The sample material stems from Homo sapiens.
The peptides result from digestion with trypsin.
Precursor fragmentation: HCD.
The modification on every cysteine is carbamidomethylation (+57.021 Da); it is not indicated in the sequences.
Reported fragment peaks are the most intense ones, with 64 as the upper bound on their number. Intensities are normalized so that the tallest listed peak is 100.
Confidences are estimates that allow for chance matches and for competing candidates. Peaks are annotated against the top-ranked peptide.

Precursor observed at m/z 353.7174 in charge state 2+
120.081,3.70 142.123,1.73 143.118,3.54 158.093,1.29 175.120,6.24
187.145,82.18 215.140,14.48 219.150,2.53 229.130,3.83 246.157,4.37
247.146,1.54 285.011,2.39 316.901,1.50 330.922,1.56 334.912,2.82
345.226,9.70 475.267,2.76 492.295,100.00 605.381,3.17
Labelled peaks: 120.08 -> Imm-F; 158.09 -> y1-NH3; 175.12 -> y1; 187.15 -> a2; 215.14 -> b2; 219.15 -> int(FV-CO); 229.13 -> y2-NH3; 246.16 -> y2; 247.15 -> int(FV); 345.23 -> y3; 475.27 -> y4-NH3; 492.30 -> y4; 605.38 -> y5
Proposed sequence: TLFVAR, moderate, 80% / TIFVAR, very low, 20%